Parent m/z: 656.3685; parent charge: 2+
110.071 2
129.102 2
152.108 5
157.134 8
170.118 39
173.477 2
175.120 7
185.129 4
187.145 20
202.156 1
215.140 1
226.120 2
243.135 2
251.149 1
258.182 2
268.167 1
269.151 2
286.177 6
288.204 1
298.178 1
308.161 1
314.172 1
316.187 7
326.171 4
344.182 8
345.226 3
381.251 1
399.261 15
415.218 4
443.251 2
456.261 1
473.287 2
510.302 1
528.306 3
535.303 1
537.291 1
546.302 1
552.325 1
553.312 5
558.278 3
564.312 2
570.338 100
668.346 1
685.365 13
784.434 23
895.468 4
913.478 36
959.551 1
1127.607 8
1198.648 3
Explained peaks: 157.134 is a2 | 175.120 is y1 | 185.129 is b2 | 226.120 is int PQ | 258.182 is int AK[+86.0368]-CO | 286.177 is int AK[+86.0368] | 288.204 is y2 | 316.187 is int K[+86.0368]E-CO | 326.171 is int K[+86.0368]E-H2O | 344.182 is int K[+86.0368]E | 345.226 is y3 | 381.251 is b3-H2O | 399.261 is b3 | 415.218 is int AK[+86.0368]E | 443.251 is int K[+86.0368]EV | 456.261 is y4-NH3 | 473.287 is y4 | 528.306 is b4 | 553.312 is y5-NH3 | 558.278 is int K[+86.0368]EVD | 564.312 is y9^2 | 570.338 is y5 | 685.365 is y6 | 784.434 is y7 | 895.468 is y8-H2O | 913.478 is y8 | 1127.607 is y9 | 1198.648 is y10
Proposed peptides:
- LAK[+86.0368]EVDPQGLR	very likely, 90%
Calculated mass: 1310.7194 Da
Mass error: +2.3 ppm

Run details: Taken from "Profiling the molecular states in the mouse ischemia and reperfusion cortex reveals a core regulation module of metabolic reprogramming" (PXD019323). The sample derives from Mus musculus. The protease used was trypsin. The fragmentation method was HCD, and the measurements were made on Q Exactive Plus.